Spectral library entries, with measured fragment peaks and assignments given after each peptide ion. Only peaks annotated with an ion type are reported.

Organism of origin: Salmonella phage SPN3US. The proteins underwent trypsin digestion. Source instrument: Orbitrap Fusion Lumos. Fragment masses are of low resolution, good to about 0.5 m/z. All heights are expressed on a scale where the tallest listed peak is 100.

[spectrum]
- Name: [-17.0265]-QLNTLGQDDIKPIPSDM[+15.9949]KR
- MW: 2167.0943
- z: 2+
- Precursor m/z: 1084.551
- 175.20: 65 y1
- 303.27: 14 y2
- 311.24: 11 a3
- 339.27: 23 b3
- 412.30: 19 a4
- 422.24: 85 b4-H2O
- 440.21: 100 b4
- 441.31: 11 b4 iso1
- 450.27: 34 y3
- 525.32: 18 a5
- 535.38: 57 b5-H2O
- 553.39: 53 b5
- 610.41: 22 b6
- 749.43: 88 y6
- 808.48: 16 y14^2
- 959.50: 88 y8
- 960.47: 23 y8 iso1
- 1075.78: 29 parent-H2O^2
- 1087.59: 26 y9
Certainty: 99%

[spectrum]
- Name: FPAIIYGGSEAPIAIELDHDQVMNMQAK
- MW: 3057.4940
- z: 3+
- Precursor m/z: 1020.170
- 120.14: 15 imm. F
- 136.20: 10 imm. Y
- 147.18: 9 y1
- 217.15: 23 a2
- 245.13: 46 b2
- 298.19: 17 b3-H2O
- 316.17: 100 b3
- 329.18: 13 y3-NH3
- 346.26: 15 y3
- 429.25: 57 b4
- 430.25: 14 b4 iso1
- 477.25: 21 y4
- 514.31: 25 a5
- 524.32: 10 b5-H2O
- 542.35: 29 b5
- 591.26: 15 y5
- 601.41: 10 y10^2
- 705.37: 10 b6
- 722.31: 21 y6
- 723.35: 9 y6 iso1
- 949.41: 11 y8
- 977.45: 32 y17^2
- 1064.53: 11 y9
- 1177.79: 14 y22^2
- 1201.61: 9 y10
Certainty: 99%

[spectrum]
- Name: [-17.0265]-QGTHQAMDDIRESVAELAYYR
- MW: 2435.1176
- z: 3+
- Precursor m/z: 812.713
- 110.09: 29 imm. H
- 136.11: 23 imm. Y
- 157.11: 11 y1-H2O
- 169.12: 14 b2
- 175.20: 22 y1
- 379.20: 40 a4
- 407.19: 43 b4
- 501.35: 14 y3
- 535.22: 45 b5
- 536.26: 13 b5 iso1
- 572.24: 12 y4
- 606.24: 20 b6
- 735.37: 100 y12^2
- 793.15: 43 y13^2
- 807.12: 45 parent-H2O^3
- 850.59: 19 y14^2
- 876.53: 16 b16^2
- 885.42: 12 y7
- 916.23: 38 y15^2
- 951.72: 85 y16^2
- 967.38: 37 b9
- 1015.70: 35 y17^2
Certainty: 99%

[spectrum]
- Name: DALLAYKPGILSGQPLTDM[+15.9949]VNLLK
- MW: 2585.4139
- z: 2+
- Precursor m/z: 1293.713
- 129.14: 50 y1-H2O
- 136.17: 14 imm. Y
- 147.06: 12 y1
- 187.10: 12 b2
- 300.19: 85 b3
- 373.31: 11 y3
- 385.23: 11 a4
- 396.24: 9 b4-NH3
- 413.18: 71 b4
- 456.29: 25 a5
- 466.29: 13 b5-H2O
- 484.27: 100 b5
- 485.21: 12 b5 iso1
- 487.34: 21 y4
- 586.31: 40 y5
- 587.34: 9 y5 iso1
- 619.37: 18 a6
- 647.34: 30 b6
- 733.53: 17 y6
- 872.55: 10 b8
- 906.44: 9 y17^2
- 970.60: 11 y18^2
- 1159.58: 18 y10
- 1220.64: 11 b23^2
Certainty: 99%

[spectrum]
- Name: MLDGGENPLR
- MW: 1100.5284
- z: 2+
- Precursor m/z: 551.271
- 157.18: 9 y1-H2O
- 175.24: 14 y1
- 217.23: 97 a2
- 227.26: 6 b2-H2O
- 245.23: 16 b2
- 270.26: 17 y2-H2O
- 360.24: 6 b3
- 368.27: 12 y3-NH3
- 385.32: 12 y3
- 446.29: 6 a5
- 499.40: 14 y4
- 542.60: 10 parent-H2O^2
- 685.39: 9 y6
- 742.43: 43 y7
- 857.46: 100 y8
- 858.44: 10 y8 iso1
- 970.55: 18 y9
Certainty: 99%

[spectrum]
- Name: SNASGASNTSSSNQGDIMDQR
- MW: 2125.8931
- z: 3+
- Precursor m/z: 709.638
- 157.17: 16 y1-H2O
- 174.11: 9 a2
- 175.23: 25 y1
- 202.11: 68 b2
- 273.18: 35 b3
- 285.25: 18 y2-H2O
- 303.33: 100 y2
- 343.18: 16 b4-NH3
- 360.23: 9 b4
- 417.17: 10 b5
- 418.24: 30 y3
- 419.32: 10 y3 iso1
- 471.24: 13 b6-NH3
- 488.29: 10 b6
- 549.27: 58 y4
- 550.18: 13 y4 iso1
- 583.49: 10 b13^2
- 645.37: 9 y5-NH3
- 662.35: 41 y5
- 663.48: 19 y5 iso1
- 777.45: 18 y6
- 834.45: 73 y7
- 835.47: 34 y7 iso1
- 962.48: 19 y8
Certainty: 99%